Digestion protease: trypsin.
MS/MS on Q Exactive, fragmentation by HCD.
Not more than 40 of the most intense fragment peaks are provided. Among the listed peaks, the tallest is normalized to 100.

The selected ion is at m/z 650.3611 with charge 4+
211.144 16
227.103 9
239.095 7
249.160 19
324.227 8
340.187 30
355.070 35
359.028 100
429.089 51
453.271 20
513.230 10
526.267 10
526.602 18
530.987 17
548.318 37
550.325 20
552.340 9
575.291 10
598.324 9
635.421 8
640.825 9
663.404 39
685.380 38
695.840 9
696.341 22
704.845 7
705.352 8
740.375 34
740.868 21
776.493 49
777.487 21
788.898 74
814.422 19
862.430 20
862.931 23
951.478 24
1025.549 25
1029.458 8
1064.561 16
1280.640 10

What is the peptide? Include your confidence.
PLLPELLVFPAQTDLHEHPLYR
P(correct): 0.99

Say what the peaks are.
788.898 [y13++], 776.493 [b7], 663.404 [b6], 685.380 [y5], 548.318 [y4], 740.375 [y12++], 340.187 [LPE internal], 951.478 [y7], 862.931 [y14++ M+1], 696.341 [y11-NH3++], 453.271 [LLPE internal], 550.325 [b5], 862.430 [y14++], 814.422 [y6], 526.602 [y13+++ M+1], 211.144 [b2], 1064.561 [y8], 1280.640 [y10], 575.291 [y14+++], 526.267 [y13+++], 513.230 [PAQTD internal], 552.340 [PELLV internal], 227.103 [PE internal], 640.825 [y10++], 695.840 [y11-H2O++], 324.227 [b3], 705.352 [y11++ M+1], 704.845 [y11++]

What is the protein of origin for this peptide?
28S rRNA (cytosine-C(5))-methyltransferase (Nsun5, Q8K4F6), residues 183 to 204.

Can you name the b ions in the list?
b2, b3, b5, b6 and b7.

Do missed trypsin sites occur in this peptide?
Count: 0.